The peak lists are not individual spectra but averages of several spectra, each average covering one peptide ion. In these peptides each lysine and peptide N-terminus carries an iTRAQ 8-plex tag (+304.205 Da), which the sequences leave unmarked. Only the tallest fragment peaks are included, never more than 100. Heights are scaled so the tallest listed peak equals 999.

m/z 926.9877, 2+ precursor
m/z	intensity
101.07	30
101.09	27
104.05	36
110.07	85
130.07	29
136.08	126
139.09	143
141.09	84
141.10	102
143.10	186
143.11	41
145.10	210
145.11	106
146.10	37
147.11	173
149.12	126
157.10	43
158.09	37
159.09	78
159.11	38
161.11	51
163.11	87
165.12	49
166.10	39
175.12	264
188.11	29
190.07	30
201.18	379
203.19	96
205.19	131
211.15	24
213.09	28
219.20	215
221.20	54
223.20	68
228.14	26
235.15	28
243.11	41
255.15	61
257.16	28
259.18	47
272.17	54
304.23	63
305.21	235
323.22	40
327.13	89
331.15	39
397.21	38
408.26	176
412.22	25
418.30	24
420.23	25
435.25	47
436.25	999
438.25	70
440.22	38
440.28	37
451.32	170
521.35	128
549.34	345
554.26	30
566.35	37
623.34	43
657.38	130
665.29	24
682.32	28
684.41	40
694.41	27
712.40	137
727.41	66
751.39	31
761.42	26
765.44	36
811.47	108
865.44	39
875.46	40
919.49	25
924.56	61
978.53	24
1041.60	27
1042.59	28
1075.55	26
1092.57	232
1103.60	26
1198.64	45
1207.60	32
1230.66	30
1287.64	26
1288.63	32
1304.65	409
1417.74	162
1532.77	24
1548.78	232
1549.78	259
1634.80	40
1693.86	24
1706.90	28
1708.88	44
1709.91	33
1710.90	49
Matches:
1) MLPDNINQWYVR (confidence 0.99)
Modified residues: only the fixed ones
Chemical formula: C77[13C]7H129N22[15N]O22S
Cleavages seen: 9 of 11
Residues whose order the peaks leave open: W9-V11
Annotated peaks: 101.07 imm Q; 104.05 imm M; 136.08 imm Y; 158.09 y(1)-NH3; 159.09 imm W; 175.12 y(1); 257.16 y(2)-NH3; 305.21 intact tag; 327.13 internal PDN; 408.26 a(1); 420.23 y(3)-NH3; 436.25 b(1); 440.22 internal LPDN; 521.35 a(2); 549.34 b(2); 554.26 internal PDNIN; 623.34 y(4); 682.32 internal PDNINQ; 751.39 y(5); 761.42 b(4); 865.44 y(6); 875.46 b(5); 978.53 y(7); 1075.55 y(8)-NH3; 1092.57 y(8); 1207.60 y(9); 1230.66 b(8); 1287.64 y(10)-NH3; 1288.63 y(10)-NH3 isotope; 1304.65 y(10); 1417.74 y(11)

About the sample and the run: Source organism: Escherichia coli. Acquired with HCD fragmentation.